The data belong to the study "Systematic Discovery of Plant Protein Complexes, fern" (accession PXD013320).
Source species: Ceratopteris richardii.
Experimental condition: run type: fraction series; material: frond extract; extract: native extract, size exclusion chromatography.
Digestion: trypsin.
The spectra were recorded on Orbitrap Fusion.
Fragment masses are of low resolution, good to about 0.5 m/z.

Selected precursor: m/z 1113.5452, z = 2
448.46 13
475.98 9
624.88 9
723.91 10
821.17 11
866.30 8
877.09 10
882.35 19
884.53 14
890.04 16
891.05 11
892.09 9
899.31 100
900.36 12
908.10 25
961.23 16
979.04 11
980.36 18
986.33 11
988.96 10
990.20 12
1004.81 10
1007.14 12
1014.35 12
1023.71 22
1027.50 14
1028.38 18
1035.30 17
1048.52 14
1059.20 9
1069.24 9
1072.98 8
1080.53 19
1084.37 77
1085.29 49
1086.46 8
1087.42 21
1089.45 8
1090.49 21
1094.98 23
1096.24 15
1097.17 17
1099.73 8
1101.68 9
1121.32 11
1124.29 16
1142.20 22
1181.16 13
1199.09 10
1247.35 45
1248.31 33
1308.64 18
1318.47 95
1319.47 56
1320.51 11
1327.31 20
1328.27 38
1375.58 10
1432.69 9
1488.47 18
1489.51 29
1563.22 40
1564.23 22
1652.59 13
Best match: SGWDEYGIAYGQPSSNIIIR
Posterior probability: 90%
Modifications: none
Share of listed intensity explained: 50%
Bonds covered: 6 of 19
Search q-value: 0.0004
Protein: Polygalacturonase (KP509_12G061000, A0A8T2TP40)
Protein's organism: Ceratopteris richardii
Observed mass: 2225.076 Da
Order not shown by the fragments: S1-Y6, G7-I8, P13-R20
Peak annotations: y8 (899.31); y9 (1027.50); y10 (1084.37); y11 (1247.35); y12 (1318.47); y14 (1488.47); b8 (908.10); b9 (979.04); b10 (1142.20); b12 (1327.31); b8-H2O (890.04); b9-H2O (961.23); b10-H2O (1124.29); b11-H2O (1181.16); b8-H2O isotope (891.05); y8 isotope (900.36); y10 isotope (1085.29); y11 isotope (1248.31); y12 isotope (1319.47)